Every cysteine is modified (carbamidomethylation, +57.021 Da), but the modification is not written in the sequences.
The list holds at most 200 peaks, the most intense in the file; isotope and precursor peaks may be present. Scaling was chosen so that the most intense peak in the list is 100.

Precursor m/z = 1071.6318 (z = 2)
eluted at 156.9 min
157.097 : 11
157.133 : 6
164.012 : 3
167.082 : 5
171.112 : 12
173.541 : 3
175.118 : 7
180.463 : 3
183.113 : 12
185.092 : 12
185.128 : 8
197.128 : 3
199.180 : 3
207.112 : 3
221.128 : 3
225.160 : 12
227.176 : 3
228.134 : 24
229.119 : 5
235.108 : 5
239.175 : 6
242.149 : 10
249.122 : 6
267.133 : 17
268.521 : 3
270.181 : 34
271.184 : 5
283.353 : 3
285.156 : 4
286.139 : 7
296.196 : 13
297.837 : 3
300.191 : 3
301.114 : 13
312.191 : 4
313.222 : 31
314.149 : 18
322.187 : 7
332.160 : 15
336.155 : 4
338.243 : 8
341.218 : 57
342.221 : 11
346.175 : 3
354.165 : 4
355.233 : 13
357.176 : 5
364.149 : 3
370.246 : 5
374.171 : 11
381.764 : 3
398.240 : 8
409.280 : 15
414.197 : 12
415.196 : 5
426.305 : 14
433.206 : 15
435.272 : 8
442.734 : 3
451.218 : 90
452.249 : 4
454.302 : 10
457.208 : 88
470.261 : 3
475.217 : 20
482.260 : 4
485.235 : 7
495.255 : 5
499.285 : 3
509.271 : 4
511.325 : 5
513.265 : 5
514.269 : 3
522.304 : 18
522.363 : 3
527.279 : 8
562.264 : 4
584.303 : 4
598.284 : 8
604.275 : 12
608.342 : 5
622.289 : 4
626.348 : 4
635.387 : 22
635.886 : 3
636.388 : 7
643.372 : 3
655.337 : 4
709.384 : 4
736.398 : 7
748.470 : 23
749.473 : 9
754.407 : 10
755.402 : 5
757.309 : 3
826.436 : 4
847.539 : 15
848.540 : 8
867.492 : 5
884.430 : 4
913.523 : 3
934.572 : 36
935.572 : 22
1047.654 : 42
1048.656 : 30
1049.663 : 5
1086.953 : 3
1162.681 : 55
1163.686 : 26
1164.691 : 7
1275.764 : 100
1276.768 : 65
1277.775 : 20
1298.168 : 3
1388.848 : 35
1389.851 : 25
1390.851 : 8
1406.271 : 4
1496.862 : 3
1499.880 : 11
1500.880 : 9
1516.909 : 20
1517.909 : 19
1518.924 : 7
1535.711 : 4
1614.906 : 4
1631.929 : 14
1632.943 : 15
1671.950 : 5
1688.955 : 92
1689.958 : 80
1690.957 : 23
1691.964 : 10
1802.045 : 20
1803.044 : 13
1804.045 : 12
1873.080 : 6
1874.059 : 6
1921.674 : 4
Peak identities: 175.118: y(1) +R | 322.187: y(2) +F | 435.272: y(3) +L | 522.304: y(4) +S | 635.387: y(5) +L | 748.470: y(6) +I | 847.539: y(7) +V | 934.572: y(8) +S | 1047.654: y(9) +L | 1162.681: y(10) +D | 1275.764: y(11) +L | 1388.848: y(12) +I | 1516.909: y(13) +Q | 1631.929: y(14) +D | 1688.955: y(15) +G | 1802.045: y(16) +I | 1873.080: y(17) +A | 171.112: b(2) +IG | 270.181: b(3) +V | 341.218: b(4) +A | 454.302: b(5) +I | 511.325: b(6) +G | 626.348: b(7) +D | 754.407: b(8) +Q | 867.492: b(9) +I | 1499.880: y(13)-17 | 1614.906: y(14)-17 | 608.342: b(7)-18 | 736.398: b(8)-18 | 313.222: a(4) | 426.305: a(5) | 157.097: int GV | 157.133: int AI-28 | 185.128: int AI | 199.180: int IL-28 | 227.176: int IL | 228.134: int GVA | 229.119: int LD | 242.149: int QI | 286.139: int IGD | 300.191: int LSV | 301.114: int GDQ | 355.233: int QIL | 357.176: int DQI | 414.197: int IGDQ | 470.261: int DQIL | 271.184: b(3) iso1 | 342.221: b(4) iso1 | 636.388: y(5) iso1 | 749.473: y(6) iso1 | 848.540: y(7) iso1 | 935.572: y(8) iso1 | 1048.656: y(9) iso1 | 1049.663: y(9) iso2 | 1163.686: y(10) iso1 | 1164.691: y(10) iso2 | 1276.768: y(11) iso1 | 1277.775: y(11) iso2 | 1389.851: y(12) iso1 | 1390.851: y(12) iso2 | 1500.880: y(13)-17 iso1 | 1517.909: y(13) iso1 | 1518.924: y(13) iso2 | 1632.943: y(14) iso1 | 1689.958: y(15) iso1 | 1690.957: y(15) iso2 | 1691.964: y(15) iso3 | 1803.044: y(16) iso1 | 1804.045: y(16) iso2
Candidates, best first: {"IGVAIGDQILDLSVILSLFR": "firm"}
Mods: none
Intensity explained: 69%
Bond coverage: 18 of 19
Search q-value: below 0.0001
From protein: Fumarylacetoacetase (fah, A0A8C4GL82)
Protein positions: 32-51
Protein's organism: Dicentrarchus labrax
Order taken from the database: I1-G2

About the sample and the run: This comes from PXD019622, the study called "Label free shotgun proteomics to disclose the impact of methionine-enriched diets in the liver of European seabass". Material from Dicentrarchus labrax was analysed. Sample conditions: material: liver; time: 85 days of feeding. Proteolysis was carried out with trypsin. Measured on Q Exactive.